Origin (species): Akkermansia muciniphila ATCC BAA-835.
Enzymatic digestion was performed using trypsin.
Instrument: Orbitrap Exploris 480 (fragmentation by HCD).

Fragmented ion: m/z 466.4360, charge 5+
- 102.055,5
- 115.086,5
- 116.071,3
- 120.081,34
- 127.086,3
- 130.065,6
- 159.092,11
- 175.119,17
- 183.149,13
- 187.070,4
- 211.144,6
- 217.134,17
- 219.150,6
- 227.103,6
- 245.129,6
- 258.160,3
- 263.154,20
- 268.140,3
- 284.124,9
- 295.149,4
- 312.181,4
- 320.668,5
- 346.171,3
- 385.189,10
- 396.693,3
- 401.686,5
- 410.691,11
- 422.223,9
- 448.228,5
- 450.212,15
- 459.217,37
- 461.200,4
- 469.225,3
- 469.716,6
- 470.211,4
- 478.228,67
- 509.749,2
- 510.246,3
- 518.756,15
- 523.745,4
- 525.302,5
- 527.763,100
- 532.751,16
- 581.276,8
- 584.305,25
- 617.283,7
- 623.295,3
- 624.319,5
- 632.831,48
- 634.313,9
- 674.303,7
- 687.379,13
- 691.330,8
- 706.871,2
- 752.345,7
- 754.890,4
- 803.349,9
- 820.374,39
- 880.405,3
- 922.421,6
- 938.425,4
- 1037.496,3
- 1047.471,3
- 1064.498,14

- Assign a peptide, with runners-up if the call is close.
  - QRYWGEPFPIVWEDGRHR 99%

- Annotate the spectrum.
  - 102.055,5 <imm(E)>
- 115.086,5 <unknown>
- 116.071,3 <unknown>
- 120.081,34 <imm(F)>
- 127.086,3 <unknown>
- 130.065,6 <unknown>
- 159.092,11 <imm(W)>
- 175.119,17 <y1>
- 183.149,13 <int. PI-CO>
- 187.070,4 <int. GE>
- 211.144,6 <int. PI>
- 217.134,17 <int. PF-CO>
- 219.150,6 <unknown>
- 227.103,6 <int. EP>
- 245.129,6 <int. PF>
- 258.160,3 <unknown>
- 263.154,20 <y4 2+>
- 268.140,3 <b2-NH3>
- 284.124,9 <int. GEP>
- 295.149,4 <y2-NH3>
- 312.181,4 <y2>
- 320.668,5 <y5 2+>
- 346.171,3 <b5 2+>
- 385.189,10 <y6 2+>
- 396.693,3 <unknown>
- 401.686,5 <b6-H2O 2+>
- 410.691,11 <b6 2+>
- 422.223,9 <y10 3+>
- 448.228,5 <b3>
- 450.212,15 <b7-H2O 2+>
- 459.217,37 <b7 2+>
- 461.200,4 <unknown>
- 469.225,3 <y7-H2O 2+>
- 469.716,6 <y7-NH3 2+>
- 470.211,4 <unknown>
- 478.228,67 <y7 2+>
- 509.749,2 <unknown>
- 510.246,3 <unknown>
- 518.756,15 <y8-H2O 2+>
- 523.745,4 <b8-H2O 2+>
- 525.302,5 <y4>
- 527.763,100 <y8 2+>
- 532.751,16 <b8 2+>
- 581.276,8 <b9 2+>
- 584.305,25 <y9 2+>
- 617.283,7 <b4-NH3>
- 623.295,3 <y5-NH3>
- 624.319,5 <y10-NH3 2+>
- 632.831,48 <y10 2+>
- 634.313,9 <b4>
- 674.303,7 <b5-NH3>
- 687.379,13 <unknown>
- 691.330,8 <b5>
- 706.871,2 <unknown>
- 752.345,7 <y6-NH3>
- 754.890,4 <y12 2+>
- 803.349,9 <b6-NH3>
- 820.374,39 <b6>
- 880.405,3 <unknown>
- 922.421,6 <b15-NH3 2+>
- 938.425,4 <y7-NH3>
- 1037.496,3 <y8-NH3>
- 1047.471,3 <b8-NH3>
- 1064.498,14 <b8>

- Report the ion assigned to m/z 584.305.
  The signal at m/z 584.305 is annotated y9 2+: the last 9 residues (IVWEDGRHR), charge 2+.

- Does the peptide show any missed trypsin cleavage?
  2, C-terminal to R2 and R16.

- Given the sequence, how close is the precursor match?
  We calculate m/z 466.4342, so the error is +3.8 ppm.

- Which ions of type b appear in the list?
  b3, b4, b5, b6, b7, b8 and b9.